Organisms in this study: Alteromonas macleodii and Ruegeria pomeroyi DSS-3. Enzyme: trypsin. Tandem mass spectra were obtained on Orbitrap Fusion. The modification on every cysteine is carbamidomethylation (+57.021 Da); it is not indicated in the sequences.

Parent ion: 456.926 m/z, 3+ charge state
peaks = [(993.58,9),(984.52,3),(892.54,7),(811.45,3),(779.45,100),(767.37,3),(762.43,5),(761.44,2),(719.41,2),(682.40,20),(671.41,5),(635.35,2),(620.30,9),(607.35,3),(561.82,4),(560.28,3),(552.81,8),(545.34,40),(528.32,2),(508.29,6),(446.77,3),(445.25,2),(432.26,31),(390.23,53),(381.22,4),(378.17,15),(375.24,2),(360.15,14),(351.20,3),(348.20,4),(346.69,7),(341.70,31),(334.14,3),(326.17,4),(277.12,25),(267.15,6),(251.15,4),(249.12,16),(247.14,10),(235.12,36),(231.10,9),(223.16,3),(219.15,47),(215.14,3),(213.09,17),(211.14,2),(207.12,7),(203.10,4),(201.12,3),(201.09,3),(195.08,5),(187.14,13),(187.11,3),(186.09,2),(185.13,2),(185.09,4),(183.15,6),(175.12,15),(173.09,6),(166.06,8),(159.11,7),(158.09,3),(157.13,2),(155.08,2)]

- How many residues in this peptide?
  12 amino acid residues.

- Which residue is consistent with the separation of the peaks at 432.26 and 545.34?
  The peaks are 113.08 apart, matching leucine or isoleucine (L/I) with residue mass 113.08.

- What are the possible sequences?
  VFETLPHLGTVR
Estimated confidence: firm, 99%

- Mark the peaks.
  175.12 -> y1, 375.24 -> y3, 432.26 -> y4, 545.34 -> y5, 682.40 -> y6, 341.70 -> y6 2+, 779.45 -> y7, 390.23 -> y7 2+, 892.54 -> y8, 446.77 -> y8 2+, 993.58 -> y9, 561.82 -> y10 2+, 635.35 -> y11 2+, 247.14 -> b2, 158.09 -> y1-NH3, 528.32 -> y5-NH3, 761.44 -> y7-H2O, 762.43 -> y7-NH3, 381.22 -> y7-H2O 2+, 552.81 -> y10-H2O 2+, 219.15 -> a2, 183.15 -> int. LP-CO, 187.14 -> int. TL-CO, 201.12 -> int. TV, 203.10 -> int. ET-CO, 207.12 -> int. PH-CO, 211.14 -> int. LP, 213.09 -> int. ET-H2O, 215.14 -> int. TL, 223.16 -> int. HL-CO, 231.10 -> int. ET, 235.12 -> int. PH, 249.12 -> int. FE-CO, 251.15 -> int. HL, 277.12 -> int. FE, 348.20 -> int. LPH, 360.15 -> int. FET-H2O, 378.17 -> int. FET

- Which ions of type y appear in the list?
  y1, y3, y4, y5, y6, y7, y8, y9, y10 and y11.

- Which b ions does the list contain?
  b2.

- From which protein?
  UDP-N-acetylmuramoyl-L-alanyl-D-glutamate--2,6-diaminopimelate ligase (murE, Q5LU76, Ruegeria pomeroyi), residues 325 to 336.